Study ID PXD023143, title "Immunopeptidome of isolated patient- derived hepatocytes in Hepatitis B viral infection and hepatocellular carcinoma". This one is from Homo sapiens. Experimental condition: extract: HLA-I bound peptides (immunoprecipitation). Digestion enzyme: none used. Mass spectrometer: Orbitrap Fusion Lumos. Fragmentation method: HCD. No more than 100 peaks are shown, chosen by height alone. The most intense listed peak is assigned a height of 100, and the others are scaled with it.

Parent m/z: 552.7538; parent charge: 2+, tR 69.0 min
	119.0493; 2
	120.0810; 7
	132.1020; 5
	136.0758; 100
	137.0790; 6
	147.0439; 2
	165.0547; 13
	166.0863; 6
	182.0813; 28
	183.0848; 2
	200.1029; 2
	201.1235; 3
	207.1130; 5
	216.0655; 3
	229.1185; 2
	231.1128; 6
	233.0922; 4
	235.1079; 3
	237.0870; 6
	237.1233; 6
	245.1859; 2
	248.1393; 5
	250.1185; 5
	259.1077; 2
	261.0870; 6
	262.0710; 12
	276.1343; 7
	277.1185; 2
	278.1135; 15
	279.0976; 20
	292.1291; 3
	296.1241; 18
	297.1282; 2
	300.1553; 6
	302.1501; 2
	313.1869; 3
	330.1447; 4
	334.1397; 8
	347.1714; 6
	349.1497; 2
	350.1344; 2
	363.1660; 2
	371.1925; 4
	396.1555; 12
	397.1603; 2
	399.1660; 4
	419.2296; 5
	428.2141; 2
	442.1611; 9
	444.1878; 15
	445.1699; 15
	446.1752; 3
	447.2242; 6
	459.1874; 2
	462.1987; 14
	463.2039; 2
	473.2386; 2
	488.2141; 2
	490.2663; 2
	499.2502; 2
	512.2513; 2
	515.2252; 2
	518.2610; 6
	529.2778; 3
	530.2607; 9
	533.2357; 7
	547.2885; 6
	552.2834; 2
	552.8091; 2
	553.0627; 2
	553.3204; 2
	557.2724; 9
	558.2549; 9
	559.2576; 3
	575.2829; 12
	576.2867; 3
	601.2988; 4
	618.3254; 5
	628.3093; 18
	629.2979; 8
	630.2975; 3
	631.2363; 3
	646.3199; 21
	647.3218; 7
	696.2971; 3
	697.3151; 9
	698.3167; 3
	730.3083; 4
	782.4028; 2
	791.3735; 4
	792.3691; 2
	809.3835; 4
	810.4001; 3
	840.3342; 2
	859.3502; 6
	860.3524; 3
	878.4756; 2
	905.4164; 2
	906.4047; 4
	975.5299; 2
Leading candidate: QFADIAYNY
Reliability: 0.99
Other contenders: n/a
Calculated mass: 1103.4924 Da
Cleavages seen: 7 of 8
Protein match: Phenylalanine-4-hydroxylase (PAH, P00439)
Location: 160-168
Residues the ladder does not order: Q1-F2
Ions assigned:
mz,ion
120.0810,immonium F
136.0758,immonium Y
137.0790,immonium Y M+1
182.0813,y1
183.0848,y1 M+1
201.1235,int. DI-CO
207.1130,int. AY-CO
229.1185,int. DI
235.1079,int. AY
248.1393,a2
259.1077,b2-NH3
276.1343,b2
278.1135,y2-H2O
279.0976,y2-NH3
296.1241,y2
297.1282,y2 M+1
300.1553,int. ADI
330.1447,b3-NH3
334.1397,int. FAD
347.1714,b3
349.1497,int. AYN
371.1925,int. ADIA
442.1611,y3-NH3
444.1878,b4-H2O
445.1699,b4-NH3
446.1752,b4-NH3 M+1
447.2242,int. FADI
459.1874,y3
462.1987,b4
463.2039,b4 M+1
547.2885,a5
557.2724,b5-H2O
558.2549,b5-NH3
559.2576,b5-NH3 M+1
575.2829,b5
576.2867,b5 M+1
618.3254,a6
628.3093,b6-H2O
629.2979,b6-NH3
630.2975,b6-NH3 M+1
646.3199,b6
647.3218,b6 M+1
791.3735,b7-H2O
809.3835,b7
905.4164,b8-H2O
906.4047,b8-NH3